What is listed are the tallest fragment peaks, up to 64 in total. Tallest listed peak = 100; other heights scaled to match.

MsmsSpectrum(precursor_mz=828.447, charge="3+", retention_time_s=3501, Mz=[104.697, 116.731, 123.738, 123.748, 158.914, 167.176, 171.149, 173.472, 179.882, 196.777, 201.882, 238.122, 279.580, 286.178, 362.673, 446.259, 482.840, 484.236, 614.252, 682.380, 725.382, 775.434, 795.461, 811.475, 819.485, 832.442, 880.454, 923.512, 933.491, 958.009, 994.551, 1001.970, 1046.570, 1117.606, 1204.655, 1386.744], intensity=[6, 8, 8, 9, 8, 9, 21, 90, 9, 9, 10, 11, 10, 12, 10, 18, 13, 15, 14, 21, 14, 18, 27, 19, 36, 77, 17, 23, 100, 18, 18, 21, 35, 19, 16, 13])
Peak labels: y9 933.491 | y8 832.442 | y10 1046.570 | b8 795.461 | b9 923.512 | b7 682.380 | a2 171.149 | y11 1117.606 | y18²⁺ 958.009 | y4 446.259 | y7 775.434 | y12 1204.655 | b3 286.178
Best hit: VVSPDALIQIDQSAITGESLAVEK
Est. probability: 0.99
Could also be: none in contention
Modifications: none
Formula: C108H183N27O39
Theoretical neutral mass: 2482.3166 Da
Share of listed intensity explained: 52%
Backbone bonds with an ion: 12 of 23
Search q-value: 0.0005
Protein match: Plasma membrane ATPase (SJAG_01129, B6JZT9)
Measured neutral mass: 2482.319 Da
Residues whose order the peaks leave open: V1-S3, P4-A6, I10-Q12, E18-L20, A21-K24

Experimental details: Taxonomy: Schizosaccharomyces japonicus. The digestion used trypsin. Instrument and fragmentation method: Orbitrap Fusion, HCD.